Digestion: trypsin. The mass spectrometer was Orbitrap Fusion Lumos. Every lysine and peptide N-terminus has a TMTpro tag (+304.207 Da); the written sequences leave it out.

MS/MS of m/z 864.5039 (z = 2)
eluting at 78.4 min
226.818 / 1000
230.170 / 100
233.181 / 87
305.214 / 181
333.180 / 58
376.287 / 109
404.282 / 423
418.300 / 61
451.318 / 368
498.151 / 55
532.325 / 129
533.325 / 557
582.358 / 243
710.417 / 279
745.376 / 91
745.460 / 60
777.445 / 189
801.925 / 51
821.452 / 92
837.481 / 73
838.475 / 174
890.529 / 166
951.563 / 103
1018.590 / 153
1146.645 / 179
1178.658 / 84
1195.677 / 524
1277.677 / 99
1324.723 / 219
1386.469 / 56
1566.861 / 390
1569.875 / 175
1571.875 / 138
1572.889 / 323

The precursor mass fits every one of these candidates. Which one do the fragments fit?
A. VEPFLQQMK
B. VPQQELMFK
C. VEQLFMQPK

A, peptide VEPFLQQMK. Matched b and y ions: 14 for A, 4 for B and 6 for C.

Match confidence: 0.99
Explained peaks: {"intact tag": 305.214, "a1": 376.287, "b1": 404.282, "y1": 451.318, "b2": 533.325, "y2": 582.358, "y3": 710.417, "b4": 777.445, "y4-NH3": 821.452, "y4": 838.475, "b5": 890.529, "y5": 951.563, "b6": 1018.590, "b7": 1146.645, "y7-NH3": 1178.658, "y7": 1195.677, "b8": 1277.677, "y8": 1324.723}